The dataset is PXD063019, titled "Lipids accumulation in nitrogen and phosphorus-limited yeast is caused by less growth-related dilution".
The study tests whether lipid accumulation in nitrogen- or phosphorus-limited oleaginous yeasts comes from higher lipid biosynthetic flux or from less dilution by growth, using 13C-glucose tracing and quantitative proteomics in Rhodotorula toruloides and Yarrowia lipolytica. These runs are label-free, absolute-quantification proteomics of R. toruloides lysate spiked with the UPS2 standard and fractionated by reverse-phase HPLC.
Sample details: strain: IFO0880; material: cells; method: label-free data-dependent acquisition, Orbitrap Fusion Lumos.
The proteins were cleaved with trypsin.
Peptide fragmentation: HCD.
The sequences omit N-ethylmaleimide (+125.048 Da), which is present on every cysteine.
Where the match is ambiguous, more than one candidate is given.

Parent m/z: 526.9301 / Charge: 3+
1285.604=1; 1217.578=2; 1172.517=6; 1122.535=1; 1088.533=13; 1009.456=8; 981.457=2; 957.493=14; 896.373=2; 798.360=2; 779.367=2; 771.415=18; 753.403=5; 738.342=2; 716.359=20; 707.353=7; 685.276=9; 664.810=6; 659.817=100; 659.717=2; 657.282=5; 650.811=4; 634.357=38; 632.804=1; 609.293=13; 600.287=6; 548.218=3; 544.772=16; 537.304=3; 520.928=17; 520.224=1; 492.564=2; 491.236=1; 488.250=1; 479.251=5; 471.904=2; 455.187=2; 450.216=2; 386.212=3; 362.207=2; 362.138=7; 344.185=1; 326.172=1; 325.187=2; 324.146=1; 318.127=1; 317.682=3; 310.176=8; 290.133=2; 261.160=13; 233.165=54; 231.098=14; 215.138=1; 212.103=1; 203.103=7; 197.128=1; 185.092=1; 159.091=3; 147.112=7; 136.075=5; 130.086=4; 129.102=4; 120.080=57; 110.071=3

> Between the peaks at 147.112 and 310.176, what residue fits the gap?
A difference of 163.064 is observed; it matches tyrosine (Y), residue mass 163.063.

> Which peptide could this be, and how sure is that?
FLTEMWHPNIYK
Assignment confidence: very high
Lower-ranked matches: none

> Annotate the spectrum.
H immonium: 110.071
F immonium: 120.080
y1-H2O: 129.102
y1-NH3: 130.086
Y immonium: 136.075
y1: 147.112
W immonium: 159.091
int LT-H2O: 197.128
int TE-CO: 203.103
int PN: 212.103
int LT: 215.138
int TE: 231.098
a2: 233.165
b2: 261.160
int MW-CO: 290.133
y2: 310.176
y5^2: 317.682
int MW: 318.127
int WH: 324.146
int PNI: 325.187
int TEM: 362.138
b3: 362.207
y6^2: 386.212
int MWH: 455.187
y7^2: 479.251
int PNIY: 488.250
precursor-H2O^3: 520.928
y4: 537.304
y8^2: 544.772
int TEMW: 548.218
y9-H2O^2: 600.287
y9^2: 609.293
y5: 634.357
y10-H2O^2: 650.811
y10^2: 659.817
y11-H2O^2: 707.353
y11^2: 716.359
y6: 771.415
y7: 957.493
y8: 1088.533
y9: 1217.578

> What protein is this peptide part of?
E2 ubiquitin-conjugating enzyme (FGENESH: predicted gene_13.37, A0A0K3CT15, Rhodotorula toruloides), residues 74 to 85 (shared; other genes: 1).